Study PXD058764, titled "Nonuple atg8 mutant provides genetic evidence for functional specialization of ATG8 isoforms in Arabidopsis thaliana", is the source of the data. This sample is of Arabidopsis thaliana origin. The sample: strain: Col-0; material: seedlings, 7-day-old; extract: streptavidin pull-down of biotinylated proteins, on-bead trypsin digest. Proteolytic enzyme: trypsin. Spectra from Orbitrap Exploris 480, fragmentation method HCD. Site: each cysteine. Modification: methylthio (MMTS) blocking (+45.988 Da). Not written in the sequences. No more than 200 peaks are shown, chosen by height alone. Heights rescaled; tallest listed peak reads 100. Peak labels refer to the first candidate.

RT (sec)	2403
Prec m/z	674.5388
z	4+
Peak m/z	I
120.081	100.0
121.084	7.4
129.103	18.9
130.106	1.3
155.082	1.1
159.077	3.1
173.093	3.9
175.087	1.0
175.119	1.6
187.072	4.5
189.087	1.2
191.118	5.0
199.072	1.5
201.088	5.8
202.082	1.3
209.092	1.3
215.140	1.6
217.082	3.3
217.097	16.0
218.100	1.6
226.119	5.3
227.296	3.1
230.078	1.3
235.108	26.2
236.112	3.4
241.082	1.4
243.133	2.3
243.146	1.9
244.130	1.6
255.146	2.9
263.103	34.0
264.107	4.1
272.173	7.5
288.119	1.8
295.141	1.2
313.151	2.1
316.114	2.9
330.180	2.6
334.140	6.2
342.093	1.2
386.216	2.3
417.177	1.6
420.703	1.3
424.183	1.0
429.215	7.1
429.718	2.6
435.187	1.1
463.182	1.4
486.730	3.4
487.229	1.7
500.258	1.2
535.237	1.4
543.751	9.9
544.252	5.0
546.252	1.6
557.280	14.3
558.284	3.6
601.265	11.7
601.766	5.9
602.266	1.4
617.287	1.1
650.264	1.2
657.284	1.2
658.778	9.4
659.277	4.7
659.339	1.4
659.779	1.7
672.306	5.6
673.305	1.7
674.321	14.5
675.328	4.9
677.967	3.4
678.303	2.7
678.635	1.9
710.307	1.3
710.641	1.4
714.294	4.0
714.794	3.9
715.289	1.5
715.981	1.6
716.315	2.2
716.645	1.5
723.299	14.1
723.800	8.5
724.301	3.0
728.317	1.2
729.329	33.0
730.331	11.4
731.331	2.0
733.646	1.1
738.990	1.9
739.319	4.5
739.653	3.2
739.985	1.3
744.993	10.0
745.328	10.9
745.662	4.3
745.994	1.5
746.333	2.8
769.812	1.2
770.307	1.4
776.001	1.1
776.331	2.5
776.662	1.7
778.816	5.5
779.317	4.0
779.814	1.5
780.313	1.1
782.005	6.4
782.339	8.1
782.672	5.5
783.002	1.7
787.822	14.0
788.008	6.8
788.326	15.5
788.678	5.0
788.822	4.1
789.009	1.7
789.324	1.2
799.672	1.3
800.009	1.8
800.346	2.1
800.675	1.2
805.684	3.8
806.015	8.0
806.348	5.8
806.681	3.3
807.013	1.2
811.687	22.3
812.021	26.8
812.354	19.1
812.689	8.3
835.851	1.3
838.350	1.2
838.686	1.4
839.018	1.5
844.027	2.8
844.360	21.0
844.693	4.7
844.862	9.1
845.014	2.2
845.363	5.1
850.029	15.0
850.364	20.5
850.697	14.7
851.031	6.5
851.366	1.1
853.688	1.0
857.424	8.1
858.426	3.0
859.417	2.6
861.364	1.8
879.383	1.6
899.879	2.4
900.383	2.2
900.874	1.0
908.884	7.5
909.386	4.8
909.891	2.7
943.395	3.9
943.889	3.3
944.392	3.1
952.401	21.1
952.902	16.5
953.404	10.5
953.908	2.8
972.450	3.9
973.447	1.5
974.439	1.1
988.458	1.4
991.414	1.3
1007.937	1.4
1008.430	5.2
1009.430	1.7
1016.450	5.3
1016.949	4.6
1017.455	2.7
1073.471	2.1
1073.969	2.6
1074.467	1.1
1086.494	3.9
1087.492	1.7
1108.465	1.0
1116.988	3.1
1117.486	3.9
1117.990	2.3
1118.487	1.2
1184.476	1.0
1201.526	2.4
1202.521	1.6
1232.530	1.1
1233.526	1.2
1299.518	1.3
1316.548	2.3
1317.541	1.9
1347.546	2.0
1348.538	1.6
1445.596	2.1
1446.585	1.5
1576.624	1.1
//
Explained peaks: {"175.119": "y(1)", "272.173": "y(2)", "386.216": "y(3)", "500.258": "y(4)", "557.280": "y(5)", "672.306": "y(6)", "729.329": "y(7)", "857.424": "y(8)", "429.215": "y(8)^2+", "972.450": "y(9)", "486.730": "y(9)^2+", "1086.494": "y(10)", "543.751": "y(10)^2+", "1201.526": "y(11)", "601.265": "y(11)^2+", "1316.548": "y(12)", "658.778": "y(12)^2+", "1445.596": "y(13)", "723.299": "y(13)^2+", "787.822": "y(14)^2+", "844.360": "y(15)^2+", "908.884": "y(16)^2+", "952.401": "y(17)^2+", "1016.450": "y(18)^2+", "677.967": "y(18)^3+", "1073.471": "y(19)^2+", "715.981": "y(19)^3+", "1116.988": "y(20)^2+", "744.993": "y(20)^3+", "788.008": "y(21)^3+", "811.687": "y(22)^3+", "850.029": "y(23)^3+", "263.103": "b(2)", "334.140": "b(3)", "463.182": "b(4)", "879.383": "b(8)", "1008.430": "b(9)", "255.146": "y(2)-NH3", "420.703": "y(8)-NH3^2+", "535.237": "y(10)-NH3^2+", "1299.518": "y(12)-NH3", "650.264": "y(12)-NH3^2+", "714.294": "y(13)-H2O^2+", "778.816": "y(14)-H2O^2+", "835.851": "y(15)-NH3^2+", "899.879": "y(16)-H2O^2+", "943.395": "y(17)-H2O^2+", "1007.937": "y(18)-NH3^2+", "1108.465": "y(20)-NH3^2+", "1233.526": "b(11)-NH3", "235.108": "a(2)", "435.187": "a(4)", "159.077": "int DA-CO", "173.093": "int AE-CO", "187.072": "int DA", "189.087": "int ES-CO", "199.072": "int ES-H2O", "201.088": "int AE", "202.082": "int SN", "215.140": "int EL-CO", "217.082": "int ES", "230.078": "int DN", "243.133": "int EL", "243.146": "int NK", "244.130": "int DK", "288.119": "int AES", "316.114": "int DAE", "330.180": "int SNK", "120.081": "imm F", "121.084": "imm F iso1", "236.112": "a(2) iso1", "264.107": "b(2) iso1", "429.718": "y(8)^2+ iso1", "487.229": "y(9)^2+ iso1", "544.252": "y(10)^2+ iso1", "558.284": "y(5) iso1", "601.766": "y(11)^2+ iso1", "602.266": "y(11)^2+ iso2", "659.277": "y(12)^2+ iso1", "659.779": "y(12)^2+ iso2", "673.305": "y(6) iso1", "678.303": "y(18)^3+ iso1", "678.635": "y(18)^3+ iso2", "714.794": "y(13)-H2O^2+ iso1", "715.289": "y(13)-H2O^2+ iso2", "716.315": "y(19)^3+ iso1", "716.645": "y(19)^3+ iso2", "723.800": "y(13)^2+ iso1", "724.301": "y(13)^2+ iso2", "730.331": "y(7) iso1", "731.331": "y(7) iso2", "745.328": "y(20)^3+ iso1", "745.662": "y(20)^3+ iso2", "745.994": "y(20)^3+ iso3", "779.317": "y(14)-H2O^2+ iso1", "779.814": "y(14)-H2O^2+ iso2", "780.313": "y(14)-H2O^2+ iso3", "788.326": "y(14)^2+ iso1", "788.822": "y(14)^2+ iso2", "789.324": "y(14)^2+ iso3", "812.021": "y(22)^3+ iso1", "812.354": "y(22)^3+ iso2", "812.689": "y(22)^3+ iso3", "844.862": "y(15)^2+ iso1", "845.363": "y(15)^2+ iso2", "850.364": "y(23)^3+ iso1", "850.697": "y(23)^3+ iso2", "851.031": "y(23)^3+ iso3", "858.426": "y(8) iso1", "900.383": "y(16)-H2O^2+ iso1", "909.386": "y(16)^2+ iso1", "909.891": "y(16)^2+ iso2", "943.889": "y(17)-H2O^2+ iso1", "944.392": "y(17)-H2O^2+ iso2", "952.902": "y(17)^2+ iso1", "953.404": "y(17)^2+ iso2", "953.908": "y(17)^2+ iso3", "973.447": "y(9) iso1", "1009.430": "b(9) iso1", "1016.949": "y(18)^2+ iso1", "1017.455": "y(18)^2+ iso2", "1073.969": "y(19)^2+ iso1", "1074.467": "y(19)^2+ iso2", "1087.492": "y(10) iso1", "1117.486": "y(20)^2+ iso1", "1117.990": "y(20)^2+ iso2", "1118.487": "y(20)^2+ iso3", "1202.521": "y(11) iso1", "1317.541": "y(12) iso1"}
Best candidate: FDAESNKSELEEDDNDKGDGNNPR [99%]
PTMs: none; Molecular formula: C107H163N33O49; Calculated mass: 2694.1277 Da; Mass error: -0.6 ppm; Share of listed intensity explained: 80%; Cleavages seen: 23 of 23; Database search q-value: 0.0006; Measured neutral mass: 2694.126 Da